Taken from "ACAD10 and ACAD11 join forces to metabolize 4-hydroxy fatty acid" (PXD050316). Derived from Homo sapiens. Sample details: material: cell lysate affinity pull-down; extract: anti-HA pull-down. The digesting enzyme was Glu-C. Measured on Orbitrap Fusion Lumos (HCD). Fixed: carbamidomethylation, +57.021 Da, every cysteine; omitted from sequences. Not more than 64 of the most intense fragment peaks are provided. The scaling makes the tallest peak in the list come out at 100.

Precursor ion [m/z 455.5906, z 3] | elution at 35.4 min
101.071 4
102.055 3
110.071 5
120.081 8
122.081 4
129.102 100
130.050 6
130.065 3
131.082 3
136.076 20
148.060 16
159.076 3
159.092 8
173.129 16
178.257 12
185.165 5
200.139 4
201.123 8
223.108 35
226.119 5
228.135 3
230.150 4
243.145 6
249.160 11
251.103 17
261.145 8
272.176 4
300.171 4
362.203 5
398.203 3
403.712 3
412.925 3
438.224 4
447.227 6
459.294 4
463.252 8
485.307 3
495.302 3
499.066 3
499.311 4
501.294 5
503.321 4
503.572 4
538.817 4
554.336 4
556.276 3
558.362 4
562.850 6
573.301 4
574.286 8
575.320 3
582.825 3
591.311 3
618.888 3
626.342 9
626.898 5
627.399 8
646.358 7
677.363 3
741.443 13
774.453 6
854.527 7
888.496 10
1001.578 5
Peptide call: LSYLNKAKWLE (prob. 99%)
Mods: none
Chemical formula: C65H101N15O17
Error: -0.0 ppm
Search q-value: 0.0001
Residues the ladder does not order: none
Interpreted peaks:
m/z 136.08: imm. Y
m/z 148.06: y1
m/z 173.13: a2
m/z 888.50: y7
m/z 626.34: y10++
m/z 201.12: b2
m/z 261.15: y2
m/z 159.09: imm. W
m/z 574.29: b5-NH3
m/z 646.36: y5
m/z 447.23: y3
m/z 774.45: y6
m/z 130.05: y1-H2O
m/z 501.29: y8++
m/z 1001.58: y8
m/z 573.30: b5-H2O
m/z 575.32: y4
m/z 582.83: y9++
m/z 591.31: b5
m/z 102.06: imm. E